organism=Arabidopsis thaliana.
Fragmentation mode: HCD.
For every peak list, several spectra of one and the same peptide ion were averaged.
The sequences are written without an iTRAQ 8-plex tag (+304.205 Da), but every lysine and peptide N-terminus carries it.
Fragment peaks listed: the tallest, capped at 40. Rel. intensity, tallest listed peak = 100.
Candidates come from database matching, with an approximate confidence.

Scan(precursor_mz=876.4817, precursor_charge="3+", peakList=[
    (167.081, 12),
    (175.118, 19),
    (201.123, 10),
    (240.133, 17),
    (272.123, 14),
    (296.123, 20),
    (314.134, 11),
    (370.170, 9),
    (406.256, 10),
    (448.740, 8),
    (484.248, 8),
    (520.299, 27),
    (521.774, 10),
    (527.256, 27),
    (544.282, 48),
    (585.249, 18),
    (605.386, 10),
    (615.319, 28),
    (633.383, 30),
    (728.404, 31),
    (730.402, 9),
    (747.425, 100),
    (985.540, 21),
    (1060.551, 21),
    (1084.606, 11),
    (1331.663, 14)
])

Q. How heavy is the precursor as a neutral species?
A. (m/z − 1.00728) × 3 = 2626.423 Da.

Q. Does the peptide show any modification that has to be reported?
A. The answer is no.

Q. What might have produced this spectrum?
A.
1. TNLNPSEVGDIVVGTVLAPGSQR | confident

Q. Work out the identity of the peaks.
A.
175.118	y_1
201.123	internal TV
272.123	internal VGD
296.123	internal PSE-H2O
314.134	internal PSE
370.170	internal PGSQ
406.256	b_1
520.299	b_2
527.256	y_5-NH3
544.282	y_5
585.249	internal PSEVGD
605.386	a_3
615.319	y_6
633.383	b_3
728.404	y_7
730.402	b_4-NH3
747.425	b_4
985.540	y_10
1060.551	b_7
1084.606	y_11
1331.663	b_10

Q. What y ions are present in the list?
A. y1, y5, y6, y7, y10 and y11.

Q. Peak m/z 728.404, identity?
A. You are looking at y_7 at m/z 728.404, which corresponds to the last 7 residues (LAPGSQR), charge 1+.

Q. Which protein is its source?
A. 3-ketoacyl-CoA thiolase 2, peroxisomal (PED1, Q56WD9), residues 90 to 112.

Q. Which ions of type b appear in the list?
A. b1, b2, b3, b4, b7 and b10.